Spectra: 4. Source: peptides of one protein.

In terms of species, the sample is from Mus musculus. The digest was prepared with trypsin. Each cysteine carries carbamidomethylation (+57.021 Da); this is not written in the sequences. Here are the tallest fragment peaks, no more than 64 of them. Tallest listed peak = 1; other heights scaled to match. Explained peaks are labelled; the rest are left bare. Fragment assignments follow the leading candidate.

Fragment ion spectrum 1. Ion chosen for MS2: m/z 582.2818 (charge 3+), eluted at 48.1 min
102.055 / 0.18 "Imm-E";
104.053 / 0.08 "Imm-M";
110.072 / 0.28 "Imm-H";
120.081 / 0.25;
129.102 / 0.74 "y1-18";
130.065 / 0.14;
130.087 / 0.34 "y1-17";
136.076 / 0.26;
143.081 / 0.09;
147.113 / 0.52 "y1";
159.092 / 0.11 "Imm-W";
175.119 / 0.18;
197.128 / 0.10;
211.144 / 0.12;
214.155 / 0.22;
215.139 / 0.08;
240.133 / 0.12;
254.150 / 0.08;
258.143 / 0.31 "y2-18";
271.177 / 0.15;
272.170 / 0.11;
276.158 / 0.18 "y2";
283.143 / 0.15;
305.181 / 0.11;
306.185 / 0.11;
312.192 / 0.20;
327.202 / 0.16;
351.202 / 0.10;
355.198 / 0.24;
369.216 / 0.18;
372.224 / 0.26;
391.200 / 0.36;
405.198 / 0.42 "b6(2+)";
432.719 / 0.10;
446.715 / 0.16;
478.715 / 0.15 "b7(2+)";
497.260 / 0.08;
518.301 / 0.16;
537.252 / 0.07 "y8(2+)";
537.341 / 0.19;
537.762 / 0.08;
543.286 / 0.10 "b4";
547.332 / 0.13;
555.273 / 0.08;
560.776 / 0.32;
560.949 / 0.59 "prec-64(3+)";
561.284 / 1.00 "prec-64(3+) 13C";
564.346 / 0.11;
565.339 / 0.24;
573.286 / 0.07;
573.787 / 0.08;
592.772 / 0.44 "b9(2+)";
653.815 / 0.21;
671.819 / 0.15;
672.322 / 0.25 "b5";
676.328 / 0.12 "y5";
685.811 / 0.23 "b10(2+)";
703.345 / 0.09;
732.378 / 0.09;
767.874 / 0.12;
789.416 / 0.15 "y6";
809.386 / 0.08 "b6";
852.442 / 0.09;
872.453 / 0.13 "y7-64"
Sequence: RKEEEHM[+15.9949]IDWVEK (prob. 0.99)

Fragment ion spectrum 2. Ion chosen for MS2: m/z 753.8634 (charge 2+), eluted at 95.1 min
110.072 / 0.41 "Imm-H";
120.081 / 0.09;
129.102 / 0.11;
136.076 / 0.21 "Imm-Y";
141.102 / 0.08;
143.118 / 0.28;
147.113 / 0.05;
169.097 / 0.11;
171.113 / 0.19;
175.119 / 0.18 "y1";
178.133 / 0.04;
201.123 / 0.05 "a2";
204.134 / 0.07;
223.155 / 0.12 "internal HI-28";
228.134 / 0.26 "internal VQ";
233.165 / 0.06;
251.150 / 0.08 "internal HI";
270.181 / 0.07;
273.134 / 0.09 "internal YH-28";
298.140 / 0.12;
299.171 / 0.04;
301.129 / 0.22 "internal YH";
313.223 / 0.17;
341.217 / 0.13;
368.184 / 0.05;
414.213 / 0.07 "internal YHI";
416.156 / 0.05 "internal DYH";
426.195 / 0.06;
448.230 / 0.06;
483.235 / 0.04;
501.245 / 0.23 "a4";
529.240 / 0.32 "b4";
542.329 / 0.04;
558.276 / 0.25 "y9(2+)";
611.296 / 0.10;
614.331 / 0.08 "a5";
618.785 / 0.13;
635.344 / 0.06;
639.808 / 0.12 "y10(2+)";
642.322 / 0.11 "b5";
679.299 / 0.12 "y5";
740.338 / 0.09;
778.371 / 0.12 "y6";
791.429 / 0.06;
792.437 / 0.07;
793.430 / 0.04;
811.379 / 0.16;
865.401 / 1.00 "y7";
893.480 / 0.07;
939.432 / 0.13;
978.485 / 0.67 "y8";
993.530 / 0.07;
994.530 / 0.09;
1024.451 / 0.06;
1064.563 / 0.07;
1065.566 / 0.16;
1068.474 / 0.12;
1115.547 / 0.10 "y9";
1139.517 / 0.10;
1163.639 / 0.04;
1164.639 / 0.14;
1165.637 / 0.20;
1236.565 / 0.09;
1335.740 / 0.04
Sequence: LDYHISVQNMMR (prob. 0.99)

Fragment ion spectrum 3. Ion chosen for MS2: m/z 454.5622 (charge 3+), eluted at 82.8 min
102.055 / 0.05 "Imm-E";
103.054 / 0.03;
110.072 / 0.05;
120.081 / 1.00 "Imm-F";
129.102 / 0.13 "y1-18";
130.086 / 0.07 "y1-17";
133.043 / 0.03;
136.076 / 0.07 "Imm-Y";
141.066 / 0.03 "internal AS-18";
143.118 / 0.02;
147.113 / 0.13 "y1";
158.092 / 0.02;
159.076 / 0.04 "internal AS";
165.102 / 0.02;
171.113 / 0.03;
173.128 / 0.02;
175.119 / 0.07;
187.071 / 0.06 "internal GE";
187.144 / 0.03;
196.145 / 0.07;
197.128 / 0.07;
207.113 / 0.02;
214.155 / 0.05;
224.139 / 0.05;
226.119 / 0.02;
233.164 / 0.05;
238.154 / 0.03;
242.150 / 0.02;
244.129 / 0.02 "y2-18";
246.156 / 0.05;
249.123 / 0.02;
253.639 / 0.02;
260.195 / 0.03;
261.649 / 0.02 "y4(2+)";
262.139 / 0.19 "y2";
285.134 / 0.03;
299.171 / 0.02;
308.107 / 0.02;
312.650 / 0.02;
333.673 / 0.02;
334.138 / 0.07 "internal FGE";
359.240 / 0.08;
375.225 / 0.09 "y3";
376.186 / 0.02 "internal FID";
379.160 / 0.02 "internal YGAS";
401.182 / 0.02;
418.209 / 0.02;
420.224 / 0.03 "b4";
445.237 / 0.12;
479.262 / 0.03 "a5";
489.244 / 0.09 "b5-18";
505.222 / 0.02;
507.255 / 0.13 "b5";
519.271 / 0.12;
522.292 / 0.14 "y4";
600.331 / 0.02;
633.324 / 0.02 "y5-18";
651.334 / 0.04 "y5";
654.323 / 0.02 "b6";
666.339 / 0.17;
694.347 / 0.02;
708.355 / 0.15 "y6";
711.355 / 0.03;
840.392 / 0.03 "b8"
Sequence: KYGASFGEFIDK (prob. 0.99)

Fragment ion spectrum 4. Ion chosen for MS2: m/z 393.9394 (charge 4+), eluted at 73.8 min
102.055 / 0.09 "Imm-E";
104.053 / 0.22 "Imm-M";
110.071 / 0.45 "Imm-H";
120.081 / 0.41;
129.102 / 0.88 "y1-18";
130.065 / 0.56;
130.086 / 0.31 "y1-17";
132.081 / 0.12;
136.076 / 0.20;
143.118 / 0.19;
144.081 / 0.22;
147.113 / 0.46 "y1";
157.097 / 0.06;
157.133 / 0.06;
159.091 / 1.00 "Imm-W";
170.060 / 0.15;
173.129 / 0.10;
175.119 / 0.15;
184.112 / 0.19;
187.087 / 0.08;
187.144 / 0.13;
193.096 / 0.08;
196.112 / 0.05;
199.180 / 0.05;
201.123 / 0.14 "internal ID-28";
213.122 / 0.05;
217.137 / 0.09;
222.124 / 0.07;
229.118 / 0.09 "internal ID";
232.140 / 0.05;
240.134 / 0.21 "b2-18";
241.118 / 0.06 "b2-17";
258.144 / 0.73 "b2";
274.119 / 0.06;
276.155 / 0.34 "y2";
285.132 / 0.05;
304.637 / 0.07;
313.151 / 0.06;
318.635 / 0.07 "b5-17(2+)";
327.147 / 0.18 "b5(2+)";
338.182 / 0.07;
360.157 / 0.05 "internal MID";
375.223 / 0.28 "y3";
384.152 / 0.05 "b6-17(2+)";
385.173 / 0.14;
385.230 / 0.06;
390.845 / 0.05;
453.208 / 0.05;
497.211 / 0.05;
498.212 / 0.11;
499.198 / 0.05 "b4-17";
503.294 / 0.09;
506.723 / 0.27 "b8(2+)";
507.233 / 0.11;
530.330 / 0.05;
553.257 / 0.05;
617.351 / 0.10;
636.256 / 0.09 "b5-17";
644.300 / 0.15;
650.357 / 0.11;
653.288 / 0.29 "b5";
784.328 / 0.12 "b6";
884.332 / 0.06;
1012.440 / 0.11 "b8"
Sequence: KEEEHMIDWVEK (prob. 0.99)

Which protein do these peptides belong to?
ATP synthase peripheral stalk subunit b, mitochondrial (Atp5pb, Q9CQQ7).

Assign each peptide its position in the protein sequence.
KYGASFGEFIDK (115-126), LDYHISVQNMMR (197-208), RKEEEHMIDWVEK (209-221), KEEEHMIDWVEK (210-221).

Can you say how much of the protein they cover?
37 of 256 amino acid residues (14%).